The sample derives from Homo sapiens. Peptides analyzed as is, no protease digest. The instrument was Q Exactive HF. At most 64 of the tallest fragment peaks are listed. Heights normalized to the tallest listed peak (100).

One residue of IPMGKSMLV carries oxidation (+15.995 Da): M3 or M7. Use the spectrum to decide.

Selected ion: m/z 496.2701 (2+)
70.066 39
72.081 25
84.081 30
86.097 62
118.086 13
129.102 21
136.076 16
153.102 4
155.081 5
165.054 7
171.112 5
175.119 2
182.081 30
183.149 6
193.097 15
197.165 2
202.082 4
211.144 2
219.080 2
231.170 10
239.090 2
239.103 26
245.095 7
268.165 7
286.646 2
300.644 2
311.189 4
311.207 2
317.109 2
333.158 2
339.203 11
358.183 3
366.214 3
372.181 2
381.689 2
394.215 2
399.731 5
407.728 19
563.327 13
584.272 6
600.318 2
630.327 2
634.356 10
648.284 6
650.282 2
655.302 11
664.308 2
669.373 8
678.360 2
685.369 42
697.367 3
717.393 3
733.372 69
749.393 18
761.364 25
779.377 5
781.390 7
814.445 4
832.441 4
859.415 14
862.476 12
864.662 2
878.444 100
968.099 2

Checked against b3 at 358.183, b6 at 630.327 and y6 at 634.356: M3 fits, no fit for M7. The peptide is IPM(ox)GKSMLV; the site is M3.

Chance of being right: 0.99
Annotation: {"70.066": "immonium P", "72.081": "immonium V", "84.081": "immonium K-NH3", "86.097": "immonium L/I", "118.086": "y1", "183.149": "a2", "211.144": "b2", "231.170": "y2", "333.158": "internal M(ox)GK", "358.183": "b3", "372.181": "b7-H2O++", "630.327": "b6", "634.356": "y6", "648.284": "internal PM(ox)GKSM", "697.367": "b7-CH4SO", "717.393": "y7-CH4SO", "733.372": "a7", "761.364": "b7", "781.390": "y7", "814.445": "y8-CH4SO", "878.444": "y8"}